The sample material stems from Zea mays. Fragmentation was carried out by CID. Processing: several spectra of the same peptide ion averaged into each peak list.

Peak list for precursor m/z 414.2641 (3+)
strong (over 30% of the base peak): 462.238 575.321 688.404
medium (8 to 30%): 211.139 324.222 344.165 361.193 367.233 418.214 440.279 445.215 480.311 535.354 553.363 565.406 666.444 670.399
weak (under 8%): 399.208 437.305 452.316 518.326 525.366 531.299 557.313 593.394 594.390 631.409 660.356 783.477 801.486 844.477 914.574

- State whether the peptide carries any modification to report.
  No, nothing to report.

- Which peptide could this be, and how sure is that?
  {"TKPLLLLTWR": "firm, 99%"}

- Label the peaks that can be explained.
  211.139: PL internal
324.222: PLL internal
344.165: y2-NH3
361.193: y2
437.305: PLLL internal
440.279: b4
445.215: y3-NH3
452.316: KPLL internal
462.238: y3
525.366: a5
535.354: b5-H2O
553.363: b5
557.313: y4-H2O
575.321: y4
666.444: b6
670.399: y5-H2O
688.404: y5
783.477: y6-H2O
801.486: y6
914.574: y7

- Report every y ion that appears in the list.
  y2, y3, y4, y5, y6 and y7.

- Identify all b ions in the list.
  b4, b5 and b6.